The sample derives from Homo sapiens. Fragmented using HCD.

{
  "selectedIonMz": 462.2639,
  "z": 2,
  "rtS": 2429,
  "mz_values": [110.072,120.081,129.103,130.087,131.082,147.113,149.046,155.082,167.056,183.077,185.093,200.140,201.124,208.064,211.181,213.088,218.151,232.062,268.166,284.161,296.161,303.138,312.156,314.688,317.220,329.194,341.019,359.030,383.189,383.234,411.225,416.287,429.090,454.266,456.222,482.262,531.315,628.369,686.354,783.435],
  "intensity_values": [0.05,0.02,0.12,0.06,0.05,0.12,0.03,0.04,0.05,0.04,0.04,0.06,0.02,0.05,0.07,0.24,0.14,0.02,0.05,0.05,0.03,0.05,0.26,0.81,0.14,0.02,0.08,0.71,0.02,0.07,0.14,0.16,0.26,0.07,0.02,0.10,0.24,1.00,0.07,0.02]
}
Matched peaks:
y1: 147.113
y2: 218.151
y3: 317.220
y4: 416.287
y5: 531.315
y6: 628.369
y6^2: 314.688
b2: 183.077
b3: 296.161
y1-H2O: 129.103
y1-NH3: 130.087
y2-H2O: 200.140
y2-NH3: 201.124
a2: 155.082
a3: 268.166
int(PD-CO): 185.093
int(PD): 213.088
int(PDV): 312.156
int(PDVV): 411.225
int(PDVVA): 482.262
Proposed peptide: (-17.03)-QALPDVVAK
Chance of being right: 99%
PTMs: cyclisation to pyroglutamate on the N-terminus
Molecular formula: C42H70N10O13
Precursor error: +0.9 ppm
Matched intensity: 68%
Bond coverage: 7 of 8
Taxon: Homo sapiens
Precursor neutral mass: 922.513 Da
Residues whose order the peaks leave open: Q1-A2